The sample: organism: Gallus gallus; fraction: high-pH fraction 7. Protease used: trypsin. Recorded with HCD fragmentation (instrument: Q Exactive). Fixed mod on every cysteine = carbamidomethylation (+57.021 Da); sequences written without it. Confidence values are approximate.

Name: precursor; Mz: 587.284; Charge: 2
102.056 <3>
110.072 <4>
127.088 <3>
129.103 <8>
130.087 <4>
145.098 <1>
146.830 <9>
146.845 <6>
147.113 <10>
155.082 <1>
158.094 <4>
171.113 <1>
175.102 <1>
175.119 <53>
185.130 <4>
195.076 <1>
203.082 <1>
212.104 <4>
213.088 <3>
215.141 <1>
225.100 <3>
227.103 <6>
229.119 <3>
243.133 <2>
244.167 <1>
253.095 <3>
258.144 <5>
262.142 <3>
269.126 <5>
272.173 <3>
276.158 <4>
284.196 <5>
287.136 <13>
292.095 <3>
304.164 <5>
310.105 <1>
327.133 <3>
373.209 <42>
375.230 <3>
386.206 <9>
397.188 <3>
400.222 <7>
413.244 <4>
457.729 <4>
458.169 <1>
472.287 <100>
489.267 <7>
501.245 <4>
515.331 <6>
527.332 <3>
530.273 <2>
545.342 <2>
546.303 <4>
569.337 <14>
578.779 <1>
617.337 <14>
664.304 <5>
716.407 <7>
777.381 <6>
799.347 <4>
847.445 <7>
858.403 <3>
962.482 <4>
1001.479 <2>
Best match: ATSHICEVEK - 0.90
Modified residues: only the fixed ones
Calculated mass: 1172.5496 Da
Share of listed intensity explained: 16%
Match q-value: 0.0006
Precursor neutral mass: 1172.553 Da
Ion assignments: 102.06 [Imm-E], 110.07 [Imm-H], 129.10 [y1-H2O], 130.09 [y1-NH3], 145.10 [a2], 147.11 [y1], 155.08 [b2-H2O], 258.14 [y2-H2O], 276.16 [y2], 375.23 [y3], 397.19 [b4], 457.73 [y7²⁺], 501.25 [y8²⁺], 578.78 [p-NH3²⁺], 664.30 [y5], 777.38 [y6], 799.35 [b7], 1001.48 [y8]